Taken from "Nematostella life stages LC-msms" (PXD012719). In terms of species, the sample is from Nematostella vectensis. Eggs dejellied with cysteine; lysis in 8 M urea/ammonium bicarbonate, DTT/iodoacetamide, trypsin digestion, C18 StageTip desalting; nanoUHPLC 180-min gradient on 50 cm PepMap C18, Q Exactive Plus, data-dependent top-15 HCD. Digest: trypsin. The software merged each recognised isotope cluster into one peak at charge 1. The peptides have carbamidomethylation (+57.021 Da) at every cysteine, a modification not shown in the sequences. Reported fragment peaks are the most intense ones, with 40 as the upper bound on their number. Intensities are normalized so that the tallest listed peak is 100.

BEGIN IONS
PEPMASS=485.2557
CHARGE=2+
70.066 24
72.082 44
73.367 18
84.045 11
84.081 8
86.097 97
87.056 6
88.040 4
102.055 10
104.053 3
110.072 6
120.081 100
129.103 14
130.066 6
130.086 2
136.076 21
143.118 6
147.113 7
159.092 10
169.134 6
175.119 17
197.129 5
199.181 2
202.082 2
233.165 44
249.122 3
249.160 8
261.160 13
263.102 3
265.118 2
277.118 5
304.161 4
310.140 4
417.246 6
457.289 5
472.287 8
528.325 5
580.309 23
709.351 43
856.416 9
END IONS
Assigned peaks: 175.119 y1, 304.161 y2, 417.246 y3, 580.309 y4, 709.351 y5, 856.416 y6, 261.160 b2, 233.165 a2, 249.122 internal FE-CO, 277.118 internal FE, 84.045 E-H2O immonium, 86.097 L/I immonium, 102.055 E immonium, 120.081 F immonium, 136.076 Y immonium
Candidate: LFEYLER - firm, 99%
Mods: none
Molecular formula: C46H68N10O13
Precursor error: +0.1 ppm